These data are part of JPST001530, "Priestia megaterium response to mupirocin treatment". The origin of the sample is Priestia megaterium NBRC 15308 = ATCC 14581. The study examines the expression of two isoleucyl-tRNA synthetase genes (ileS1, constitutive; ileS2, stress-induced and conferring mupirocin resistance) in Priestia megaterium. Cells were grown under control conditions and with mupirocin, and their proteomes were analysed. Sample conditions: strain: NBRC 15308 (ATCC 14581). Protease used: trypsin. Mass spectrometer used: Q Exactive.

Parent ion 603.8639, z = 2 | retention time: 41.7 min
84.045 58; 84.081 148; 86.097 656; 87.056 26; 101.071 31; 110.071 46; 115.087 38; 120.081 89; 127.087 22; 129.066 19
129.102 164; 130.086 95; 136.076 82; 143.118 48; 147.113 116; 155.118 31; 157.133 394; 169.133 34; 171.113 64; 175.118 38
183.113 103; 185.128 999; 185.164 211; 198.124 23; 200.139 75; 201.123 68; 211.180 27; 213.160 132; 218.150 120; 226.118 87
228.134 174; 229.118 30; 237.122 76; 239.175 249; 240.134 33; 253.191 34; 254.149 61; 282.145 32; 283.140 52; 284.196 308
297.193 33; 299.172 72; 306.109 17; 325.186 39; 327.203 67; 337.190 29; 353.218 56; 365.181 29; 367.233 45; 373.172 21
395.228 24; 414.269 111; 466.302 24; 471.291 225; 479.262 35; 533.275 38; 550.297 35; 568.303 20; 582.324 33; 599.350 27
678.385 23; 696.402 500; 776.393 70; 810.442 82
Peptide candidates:
- LAVLNPQGPVAK (confidence 99%)
PTMs: none
Error: +0.0 ppm
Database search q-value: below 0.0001
Protein match: Quinol oxidase subunit 2 (qoxA, A0A0B6AKT7)
Taxon: Priestia megaterium
Explained peaks: b_2 at 185.13, immonium L/I at 86.10, y_7 at 696.40, a_2 at 157.13, b_3 at 284.20, y_5 at 471.29, int VL-CO at 185.16, int LN at 228.13, y_1-H2O at 129.10, immonium K-NH3 at 84.08, int VL at 213.16, y_2 at 218.15, y_1 at 147.11, y_4 at 414.27, y_1-NH3 at 130.09, int PQ at 226.12, y_8 at 810.44, y_2-H2O at 200.14, y_2-NH3 at 201.12, int VLN at 327.20, int AV at 171.11, int GPV at 254.15, immonium Q-NH3 at 84.05, int PQG at 283.14, int AV-CO at 143.12, int LNP at 325.19, int PQGPV at 479.26, int PQGPVA at 550.30, y_6-NH3 at 582.32, immonium Q at 101.07, y_6 at 599.35, immonium N at 87.06, int PQ-CO at 198.12